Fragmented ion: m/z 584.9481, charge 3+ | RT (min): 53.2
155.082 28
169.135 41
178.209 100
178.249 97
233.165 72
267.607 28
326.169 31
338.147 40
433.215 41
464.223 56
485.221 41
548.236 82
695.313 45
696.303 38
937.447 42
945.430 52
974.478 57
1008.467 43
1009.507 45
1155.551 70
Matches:
  LFAEHFAELFDEER (confidence 0.90)
Formula: C81H113N19O25
Mass error: +4.0 ppm
Explained intensity: 56%
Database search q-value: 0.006
Peaks accounted for:
ion	m/z
y3	433.215
y4	548.236
y5	695.313
y7	937.447
y8	1008.467
y9	1155.551
b8	945.430
b8-H2O++	464.223
a2	233.165
internal AEH	338.147
internal FAEH	485.221

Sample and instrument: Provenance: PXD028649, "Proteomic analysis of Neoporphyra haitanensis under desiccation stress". Organism(s): Pyropia haitanensis. Recorded for this sample: material: thalli; treatment: hydrated (control). Enzymatic digestion was performed using trypsin. Tandem mass spectra were obtained on Orbitrap Fusion Lumos by means of HCD fragmentation.